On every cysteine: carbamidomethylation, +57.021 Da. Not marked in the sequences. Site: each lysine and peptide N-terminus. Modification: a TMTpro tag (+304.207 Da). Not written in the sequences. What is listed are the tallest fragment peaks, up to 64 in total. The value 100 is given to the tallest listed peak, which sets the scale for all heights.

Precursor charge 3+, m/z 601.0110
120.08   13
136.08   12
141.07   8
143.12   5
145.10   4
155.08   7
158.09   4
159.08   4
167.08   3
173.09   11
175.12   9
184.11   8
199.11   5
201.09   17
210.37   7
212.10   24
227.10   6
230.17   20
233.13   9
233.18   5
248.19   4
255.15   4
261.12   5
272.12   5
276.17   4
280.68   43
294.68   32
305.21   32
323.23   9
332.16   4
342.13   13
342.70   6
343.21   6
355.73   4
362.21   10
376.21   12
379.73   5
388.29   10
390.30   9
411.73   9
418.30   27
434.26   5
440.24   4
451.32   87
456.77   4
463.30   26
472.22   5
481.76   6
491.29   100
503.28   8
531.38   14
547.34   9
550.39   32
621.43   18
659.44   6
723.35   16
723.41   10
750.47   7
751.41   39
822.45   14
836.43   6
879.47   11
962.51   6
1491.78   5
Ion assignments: 136.08 [imm Y], 141.07 [internal GT-H2O], 145.10 [internal TA-CO], 155.08 [internal TA-H2O], 159.08 [internal GT], 173.09 [internal TA], 201.09 [internal AE], 233.13 [internal PY-CO], 261.12 [internal PY], 272.12 [internal AEA], 305.21 [cleaved tag], 332.16 [internal PYA], 451.32 [y1], 463.30 [a1], 491.29 [b1], 550.39 [y2], 621.43 [y3], 723.41 [a3], 750.47 [y4], 751.41 [b3], 822.45 [b4], 879.47 [b5], 962.51 [b6-H2O]
Likeliest peptide: WPYAGTAEAVK
Reliability: very strong
Mods: only the fixed ones
Elemental formula: C72[13C]14H131N15[15N]4O22
Precursor mass error: +2.5 ppm
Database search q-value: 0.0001
Observed mass: 1800.011 Da
Stretches of unproven order: P2-Y3, T6-A7

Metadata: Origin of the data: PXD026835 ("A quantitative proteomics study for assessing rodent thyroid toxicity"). Origin (species): Rattus norvegicus. Experimental condition: strain: Wistar (RjHan:WI), male; material: liver; fraction: 2. The digestion used trypsin. Spectra were recorded on Q Exactive HF using HCD fragmentation.